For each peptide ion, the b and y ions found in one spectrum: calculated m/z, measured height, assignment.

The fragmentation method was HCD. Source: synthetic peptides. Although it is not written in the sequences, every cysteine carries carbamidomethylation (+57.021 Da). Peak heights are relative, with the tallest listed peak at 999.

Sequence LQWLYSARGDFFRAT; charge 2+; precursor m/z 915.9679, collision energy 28
120.066 12 y1
191.103 13 y2
242.150 428 b2
347.204 39 y3
428.229 277 b3
494.272 50 y4
541.313 90 b4
564.283 23 y10 2+
641.341 999 y5
645.815 33 y11 2+
702.357 30 y12 2+
704.377 42 b5
756.367 30 y6
791.409 19 b6
795.397 110 y13 2+
813.389 114 y7
820.920 656 b13 2+
856.439 289 b14 2+
859.426 33 y14 2+
1018.547 65 b8
1190.595 689 b10
1337.664 19 b11
1484.732 29 b12

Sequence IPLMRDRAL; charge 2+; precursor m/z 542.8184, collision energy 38
132.102 52 y1
203.139 27 y2
211.144 141 b2
324.228 13 b3
359.240 126 y3
381.208 22 y6 2+
437.750 12 y7 2+
441.753 64 b7 2+
474.267 50 y4
477.271 39 b8 2+
486.276 999 y8 2+
611.370 9 b5
726.397 92 b6
761.409 21 y6
874.493 28 y7
971.545 54 y8

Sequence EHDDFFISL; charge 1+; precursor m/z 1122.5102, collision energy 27
267.109 133 b2
382.136 105 b3
497.163 182 b4
644.231 508 b5
791.299 999 b6
904.384 662 b7
991.416 156 b8
993.468 29 y8

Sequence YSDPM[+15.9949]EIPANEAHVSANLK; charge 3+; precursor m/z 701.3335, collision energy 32
147.113 102 y1
251.103 47 b2
260.197 38 y2
366.130 76 b3
374.240 31 y3
384.722 115 y7 2+
420.240 50 y8 2+
445.277 29 y4
463.182 10 b4
484.762 11 y9 2+
532.309 183 y5
541.783 54 y10 2+
577.302 54 y11 2+
610.218 8 b5
625.828 999 y12 2+
631.377 164 y6
682.370 154 y13 2+
739.260 21 b6
746.891 66 y14 2+
768.436 154 y7
820.409 47 y15 2+
839.473 81 y8
852.344 37 b7
868.935 91 y16 2+
926.449 7 y17 2+
968.516 35 y9
1082.559 41 y10
1153.596 26 y11
1250.649 312 y12
1363.733 14 y13
1492.775 11 y14